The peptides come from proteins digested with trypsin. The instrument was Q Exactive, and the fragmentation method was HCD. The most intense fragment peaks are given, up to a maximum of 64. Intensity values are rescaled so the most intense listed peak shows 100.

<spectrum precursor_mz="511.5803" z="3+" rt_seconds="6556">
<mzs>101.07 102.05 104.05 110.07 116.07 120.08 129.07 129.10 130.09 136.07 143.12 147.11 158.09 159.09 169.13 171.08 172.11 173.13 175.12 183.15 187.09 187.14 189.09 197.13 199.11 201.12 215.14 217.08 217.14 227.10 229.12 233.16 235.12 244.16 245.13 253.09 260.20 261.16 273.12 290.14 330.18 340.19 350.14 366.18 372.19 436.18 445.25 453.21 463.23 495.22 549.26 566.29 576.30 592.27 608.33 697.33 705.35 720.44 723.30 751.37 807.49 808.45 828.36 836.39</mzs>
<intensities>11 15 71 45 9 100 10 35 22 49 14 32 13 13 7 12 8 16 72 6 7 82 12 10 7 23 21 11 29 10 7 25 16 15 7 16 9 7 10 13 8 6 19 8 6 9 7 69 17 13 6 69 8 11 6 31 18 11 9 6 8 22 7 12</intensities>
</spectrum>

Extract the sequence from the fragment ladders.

A precursor at m/z 511.5803 with charge 3+ means a neutral mass of 1531.719 Da.

Here is the y series, read from the C-terminus and starting from water plus a proton (19.018):
y1 175.12: +156.10 = R
y2 290.14: +115.02 = D
y3 453.21: +163.07 = Y
y4 566.29: +113.08 = L/I
y5 697.33: +131.04 = M
y6 828.36: +131.03 = M
Remaining mass between the last y ion and MH+: 704.37 = residues not identified by this step

b ladder (N-terminus first), start = proton (1.007):
b(n) 463.23: +462.22 = residues not identified by this step
b(n) 576.30: +113.07 = L/I
b(n) 705.35: +129.05 = E
b(n) 836.39: +131.04 = M

Combined: [462.22]LEMMLYDR. These steps give only the mass of each gap. Leu and Ile weigh the same, so both are written L.

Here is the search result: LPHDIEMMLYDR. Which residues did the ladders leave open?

462.22 Da is LPHD, whose residues add up to 462.223.
Its calculated mass is 1531.716 Da, and the precursor gives 1531.719.

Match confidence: 99%
Labelled peaks: 175.12 (y_1), 104.05 (imm. M), 453.21 (y_3), 566.29 (y_4), 136.07 (imm. Y), 110.07 (imm. H), 697.33 (y_5), 217.14 (int(ML-28)), 201.12 (int(DI-28)), 350.14 (int(PHD)), 705.35 (b_6), 463.23 (b_4), 253.09 (int(HD)), 235.12 (int(PH)), 102.05 (imm. E), 158.09 (y_1-17), 290.14 (y_2), 495.22 (int(HDIE)), 836.39 (b_7), 592.27 (int(PHDIE)), 273.12 (y_2-17), 723.30 (int(PHDIEM)), 436.18 (y_3-17), 576.30 (b_5), 366.18 (int(HDI)), 229.12 (int(DI)), 245.13 (int(ML)), 828.36 (y_6), 549.26 (y_4-17), 183.15 (a_2)